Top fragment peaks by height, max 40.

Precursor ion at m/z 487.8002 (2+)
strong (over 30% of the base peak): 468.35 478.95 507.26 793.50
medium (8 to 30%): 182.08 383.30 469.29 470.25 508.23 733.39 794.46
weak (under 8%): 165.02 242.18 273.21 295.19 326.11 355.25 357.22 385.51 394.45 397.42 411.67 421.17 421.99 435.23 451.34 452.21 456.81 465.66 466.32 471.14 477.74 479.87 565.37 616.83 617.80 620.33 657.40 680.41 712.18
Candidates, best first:
* LKLLPDIY: 0.99
Mass error: +1.1 ppm; Bonds covered: 6 of 7; Organism: Homo sapiens; Precursor neutral mass: 973.586 Da
Peak labels: y4 507.26, b4 468.35, b7 793.50, prec-H2O 2+ 478.95, b4 M+1 469.29, y4 M+1 508.23, y1 182.08, b7 M+1 794.46, y6 733.39, b2 242.18, b6 680.41, b4-NH3 451.34, y5 620.33, b3 355.25, y2 295.19, b5 565.37

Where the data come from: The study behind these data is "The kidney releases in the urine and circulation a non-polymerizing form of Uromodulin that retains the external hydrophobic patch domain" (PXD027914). Biological source: Homo sapiens. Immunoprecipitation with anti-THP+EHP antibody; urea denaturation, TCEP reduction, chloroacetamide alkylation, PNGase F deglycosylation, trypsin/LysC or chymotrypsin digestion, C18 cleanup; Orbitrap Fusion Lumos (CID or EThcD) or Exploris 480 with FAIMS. enzyme=chymotrypsin. Method used for fragmentation: CID. Fragments were measured at unit resolution, so match them within 0.5 m/z.